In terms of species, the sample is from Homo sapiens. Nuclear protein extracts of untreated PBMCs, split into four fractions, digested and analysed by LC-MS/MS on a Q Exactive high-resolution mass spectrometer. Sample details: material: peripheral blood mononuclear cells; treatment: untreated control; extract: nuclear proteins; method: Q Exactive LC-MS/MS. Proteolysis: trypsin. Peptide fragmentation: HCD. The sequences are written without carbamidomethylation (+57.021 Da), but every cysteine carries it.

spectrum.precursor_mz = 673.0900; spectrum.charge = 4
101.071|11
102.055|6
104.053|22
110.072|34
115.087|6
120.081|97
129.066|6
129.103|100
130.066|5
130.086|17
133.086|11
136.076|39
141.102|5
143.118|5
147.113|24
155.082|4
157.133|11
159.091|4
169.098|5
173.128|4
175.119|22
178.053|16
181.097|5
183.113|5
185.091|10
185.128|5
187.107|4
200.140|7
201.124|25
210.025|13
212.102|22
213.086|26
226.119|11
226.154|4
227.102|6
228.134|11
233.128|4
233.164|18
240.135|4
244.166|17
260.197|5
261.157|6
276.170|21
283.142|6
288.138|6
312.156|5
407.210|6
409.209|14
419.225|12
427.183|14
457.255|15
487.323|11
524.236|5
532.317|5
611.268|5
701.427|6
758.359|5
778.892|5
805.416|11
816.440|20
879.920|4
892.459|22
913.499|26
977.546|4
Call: FKMPDMHFKAPNISMPDVDLNLK isolated at M+1, probability 90%
Modifications: none | Molecular formula: C121H190N30O33S3 | Calculated monoisotopic mass: 2687.3274 Da | Bond coverage: 8 of 22 | Source protein: Neuroblast differentiation-associated protein AHNAK (AHNAK, Q09666) | Protein's organism: Homo sapiens | Residues whose order the peaks leave open: F1-K2, P4-M15, V18-D19, L20-N21
Matched peaks: 147.11 y1; 260.20 y2; 487.32 y4; 244.17 y4(2+); 701.43 y6; 816.44 y7; 913.50 y8; 457.26 y8(2+); 276.17 b2; 407.21 b3; 129.10 y1-H2O; 130.09 y1-NH3; 879.92 b15-NH3(2+); 283.14 APN internal; 312.16 PDV internal; 427.18 PDVD internal; 104.05 M immonium; 110.07 H immonium; 120.08 F immonium